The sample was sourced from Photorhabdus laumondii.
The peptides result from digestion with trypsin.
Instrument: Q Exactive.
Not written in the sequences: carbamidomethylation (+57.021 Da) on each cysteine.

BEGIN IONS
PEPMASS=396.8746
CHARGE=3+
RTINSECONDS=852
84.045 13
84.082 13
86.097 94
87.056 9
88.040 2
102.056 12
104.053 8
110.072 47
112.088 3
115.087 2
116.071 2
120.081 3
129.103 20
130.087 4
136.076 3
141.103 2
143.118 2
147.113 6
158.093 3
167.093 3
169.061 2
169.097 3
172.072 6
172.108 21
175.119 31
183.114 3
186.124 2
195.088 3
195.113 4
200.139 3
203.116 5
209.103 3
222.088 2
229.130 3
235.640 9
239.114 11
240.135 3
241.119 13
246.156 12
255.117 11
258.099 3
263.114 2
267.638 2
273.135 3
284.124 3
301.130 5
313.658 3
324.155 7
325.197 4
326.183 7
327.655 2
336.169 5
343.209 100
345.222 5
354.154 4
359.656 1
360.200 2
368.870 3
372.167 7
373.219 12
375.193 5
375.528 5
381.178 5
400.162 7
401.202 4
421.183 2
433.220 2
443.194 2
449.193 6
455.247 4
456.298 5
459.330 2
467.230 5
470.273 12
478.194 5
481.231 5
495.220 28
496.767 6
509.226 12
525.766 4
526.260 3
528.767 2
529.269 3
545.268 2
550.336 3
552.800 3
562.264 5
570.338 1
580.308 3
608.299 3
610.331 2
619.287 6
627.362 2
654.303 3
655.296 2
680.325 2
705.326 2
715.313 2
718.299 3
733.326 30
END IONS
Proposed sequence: THPPEGNIPAR (prob. 99%)
Formula: C51H81N17O16
Error: -2.3 ppm
Cleavages seen: 9 of 10
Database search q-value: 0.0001
Precursor neutral mass: 1187.602 Da
Order not shown by the fragments: T1-H2
Peak identities:
- imm(E-H2O), 84.045
- imm(L/I), 86.097
- imm(N), 87.056
- imm(E), 102.056
- imm(H), 110.072
- imm(R-NH3), 112.088
- internal-PA-CO, 141.103
- y1-NH3, 158.093
- internal-PA, 169.097
- internal-GN, 172.072
- y3²⁺, 172.108
- y1, 175.119
- internal-PP, 195.113
- y2-NH3, 229.130
- b2, 239.114
- y2, 246.156
- internal-PEG, 284.124
- internal-PPE, 324.155
- y3-H2O, 325.197
- y3-NH3, 326.183
- b3, 336.169
- y3, 343.209
- internal-PPEG, 381.178
- b4, 433.220
- y4, 456.298
- internal-PPEGN, 495.220
- b5, 562.264
- y5, 570.338
- internal-PPEGNI, 608.299
- y6-NH3, 610.331
- b6, 619.287
- y6, 627.362
- a7, 705.326
- b7-H2O, 715.313
- b7, 733.326